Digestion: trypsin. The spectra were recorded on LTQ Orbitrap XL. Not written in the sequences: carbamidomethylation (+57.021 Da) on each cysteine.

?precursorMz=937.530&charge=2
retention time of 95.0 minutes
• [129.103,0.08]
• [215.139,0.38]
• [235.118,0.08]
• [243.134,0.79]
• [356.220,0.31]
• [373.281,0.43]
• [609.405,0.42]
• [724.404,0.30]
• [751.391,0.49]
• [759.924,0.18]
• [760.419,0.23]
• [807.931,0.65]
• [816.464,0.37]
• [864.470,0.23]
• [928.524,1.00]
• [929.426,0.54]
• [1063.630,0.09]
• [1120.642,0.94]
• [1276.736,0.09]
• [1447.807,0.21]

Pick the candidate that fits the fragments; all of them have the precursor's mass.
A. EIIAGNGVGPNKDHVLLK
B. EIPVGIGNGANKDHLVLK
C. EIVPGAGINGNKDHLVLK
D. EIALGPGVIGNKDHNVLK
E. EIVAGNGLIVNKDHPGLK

Candidate A. A count of matched b and y ions gives 14 for A, 5 for B, 5 for C, 6 for D and 5 for E.

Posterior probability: 0.99
Matched peaks:
- precursor-H2O++, 928.524
- y_10+, 1120.642
- b_2+, 243.134
- b_16++, 807.931
- b_15++, 751.391
- y_3+, 373.281
- y_5+, 609.405
- a_2+, 215.139
- y_16++, 816.464
- b_3+, 356.220
- y_14++, 724.404
- y_15++ M+1, 760.419
- b_17++, 864.470
- y_14+, 1447.807
- y_15++, 759.924
- y_9+, 1063.630
- y_12+, 1276.736
- y_1-H2O+, 129.103